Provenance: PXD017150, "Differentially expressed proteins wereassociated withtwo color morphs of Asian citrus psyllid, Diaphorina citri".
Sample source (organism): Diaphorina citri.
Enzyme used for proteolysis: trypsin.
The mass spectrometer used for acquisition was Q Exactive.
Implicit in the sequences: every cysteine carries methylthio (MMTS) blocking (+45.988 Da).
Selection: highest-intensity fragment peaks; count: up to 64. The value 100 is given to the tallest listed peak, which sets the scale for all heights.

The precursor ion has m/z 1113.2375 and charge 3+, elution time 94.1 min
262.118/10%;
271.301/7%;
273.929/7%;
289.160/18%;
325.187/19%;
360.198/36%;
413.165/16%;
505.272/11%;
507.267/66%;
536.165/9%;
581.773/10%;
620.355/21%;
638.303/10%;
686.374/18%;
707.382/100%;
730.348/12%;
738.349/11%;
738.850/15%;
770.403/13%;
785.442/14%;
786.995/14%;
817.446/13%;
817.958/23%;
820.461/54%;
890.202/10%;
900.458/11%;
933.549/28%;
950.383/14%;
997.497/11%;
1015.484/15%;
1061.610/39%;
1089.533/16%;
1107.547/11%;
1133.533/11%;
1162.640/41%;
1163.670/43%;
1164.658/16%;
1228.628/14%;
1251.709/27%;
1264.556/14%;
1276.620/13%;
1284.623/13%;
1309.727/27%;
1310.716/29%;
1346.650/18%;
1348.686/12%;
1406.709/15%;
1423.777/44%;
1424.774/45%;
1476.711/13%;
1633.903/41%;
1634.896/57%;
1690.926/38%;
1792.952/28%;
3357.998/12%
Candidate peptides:
  LVTDKEVDDM[+15.9949]LAEATGPINFTQLLSLFANR - 99%
Calculated monoisotopic mass: 3336.6912 Da
Mass error: -0.1 ppm
Bonds covered: 21 of 29
Source protein: Myosin regulatory light chain 2 (LOC103515034, A0A3Q0J580)
Residues: 24-53
Taxon: Diaphorina citri
Peak identities:
262.118/10% (internal NF);
271.301/7% (unassigned);
273.929/7% (unassigned);
289.160/18% (y2);
325.187/19% (internal PIN);
360.198/36% (y3);
413.165/16% (unassigned);
505.272/11% (unassigned);
507.267/66% (y4);
536.165/9% (unassigned);
581.773/10% (b10++);
620.355/21% (y5);
638.303/10% (b11++);
686.374/18% (b6);
707.382/100% (y6);
730.348/12% (unassigned);
738.349/11% (b13++);
738.850/15% (b13++ M+1);
770.403/13% (unassigned);
785.442/14% (b7);
786.995/14% (unassigned);
817.446/13% (y14++);
817.958/23% (unassigned);
820.461/54% (y7);
890.202/10% (unassigned);
900.458/11% (b8);
933.549/28% (y8);
950.383/14% (unassigned);
997.497/11% (b9-H2O);
1015.484/15% (b9);
1061.610/39% (y9);
1089.533/16% (unassigned);
1107.547/11% (p-NH3+++);
1133.533/11% (unassigned);
1162.640/41% (y10);
1163.670/43% (unassigned);
1164.658/16% (unassigned);
1228.628/14% (unassigned);
1251.709/27% (unassigned);
1264.556/14% (unassigned);
1276.620/13% (unassigned);
1284.623/13% (unassigned);
1309.727/27% (y11);
1310.716/29% (unassigned);
1346.650/18% (b12);
1348.686/12% (unassigned);
1406.709/15% (unassigned);
1423.777/44% (y12);
1424.774/45% (y12 M+1);
1476.711/13% (unassigned);
1633.903/41% (y14);
1634.896/57% (y14 M+1);
1690.926/38% (y15);
1792.952/28% (unassigned);
3357.998/12% (unassigned)